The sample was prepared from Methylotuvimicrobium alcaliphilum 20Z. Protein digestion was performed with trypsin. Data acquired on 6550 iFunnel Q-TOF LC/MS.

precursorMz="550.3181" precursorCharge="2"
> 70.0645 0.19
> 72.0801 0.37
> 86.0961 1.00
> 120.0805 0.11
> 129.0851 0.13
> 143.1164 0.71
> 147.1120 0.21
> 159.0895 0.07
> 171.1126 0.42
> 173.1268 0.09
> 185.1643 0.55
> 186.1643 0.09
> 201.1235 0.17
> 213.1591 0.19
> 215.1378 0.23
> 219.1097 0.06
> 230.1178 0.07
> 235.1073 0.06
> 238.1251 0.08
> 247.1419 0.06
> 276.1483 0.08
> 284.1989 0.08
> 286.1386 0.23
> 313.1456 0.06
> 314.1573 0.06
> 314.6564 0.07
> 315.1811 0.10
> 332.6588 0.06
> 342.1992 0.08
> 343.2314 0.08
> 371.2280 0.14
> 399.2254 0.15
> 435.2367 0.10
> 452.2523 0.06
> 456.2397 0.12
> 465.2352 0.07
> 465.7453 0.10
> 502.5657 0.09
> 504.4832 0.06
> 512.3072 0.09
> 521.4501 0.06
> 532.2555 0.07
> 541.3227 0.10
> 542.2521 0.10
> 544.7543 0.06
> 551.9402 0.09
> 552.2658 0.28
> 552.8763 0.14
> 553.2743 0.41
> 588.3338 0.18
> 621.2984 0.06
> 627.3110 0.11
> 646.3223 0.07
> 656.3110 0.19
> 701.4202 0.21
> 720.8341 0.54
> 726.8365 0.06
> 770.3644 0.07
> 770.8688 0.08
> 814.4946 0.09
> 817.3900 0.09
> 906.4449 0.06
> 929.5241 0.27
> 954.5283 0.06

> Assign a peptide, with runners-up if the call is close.
GIDILEQAIK (0.99)

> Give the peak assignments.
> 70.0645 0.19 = unknown
> 72.0801 0.37 = unknown
> 86.0961 1.00 = immonium L/I
> 120.0805 0.11 = unknown
> 129.0851 0.13 = unknown
> 143.1164 0.71 = a2
> 147.1120 0.21 = y1
> 159.0895 0.07 = unknown
> 171.1126 0.42 = b2
> 173.1268 0.09 = unknown
> 185.1643 0.55 = unknown
> 186.1643 0.09 = unknown
> 201.1235 0.17 = unknown
> 213.1591 0.19 = unknown
> 215.1378 0.23 = unknown
> 219.1097 0.06 = unknown
> 230.1178 0.07 = unknown
> 235.1073 0.06 = unknown
> 238.1251 0.08 = unknown
> 247.1419 0.06 = unknown
> 276.1483 0.08 = unknown
> 284.1989 0.08 = unknown
> 286.1386 0.23 = b3
> 313.1456 0.06 = unknown
> 314.1573 0.06 = unknown
> 314.6564 0.07 = unknown
> 315.1811 0.10 = unknown
> 332.6588 0.06 = unknown
> 342.1992 0.08 = IDI internal
> 343.2314 0.08 = unknown
> 371.2280 0.14 = a4
> 399.2254 0.15 = b4
> 435.2367 0.10 = unknown
> 452.2523 0.06 = unknown
> 456.2397 0.12 = unknown
> 465.2352 0.07 = unknown
> 465.7453 0.10 = unknown
> 502.5657 0.09 = unknown
> 504.4832 0.06 = unknown
> 512.3072 0.09 = b5
> 521.4501 0.06 = unknown
> 532.2555 0.07 = unknown
> 541.3227 0.10 = parent-H2O++
> 542.2521 0.10 = unknown
> 544.7543 0.06 = unknown
> 551.9402 0.09 = unknown
> 552.2658 0.28 = unknown
> 552.8763 0.14 = unknown
> 553.2743 0.41 = unknown
> 588.3338 0.18 = y5
> 621.2984 0.06 = unknown
> 627.3110 0.11 = unknown
> 646.3223 0.07 = unknown
> 656.3110 0.19 = unknown
> 701.4202 0.21 = y6
> 720.8341 0.54 = unknown
> 726.8365 0.06 = unknown
> 770.3644 0.07 = unknown
> 770.8688 0.08 = unknown
> 814.4946 0.09 = y7
> 817.3900 0.09 = unknown
> 906.4449 0.06 = unknown
> 929.5241 0.27 = y8
> 954.5283 0.06 = unknown

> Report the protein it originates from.
Diaminobutyrate--2-oxoglutarate transaminase (ectB, G4T4A3), residues 403 to 412.

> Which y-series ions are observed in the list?
y1, y5, y6, y7 and y8.

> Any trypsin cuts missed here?
Zero missed sites.

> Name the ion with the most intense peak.
m/z 86.0961 is labelled immonium L/I, which refers to the immonium ion of leucine or isoleucine.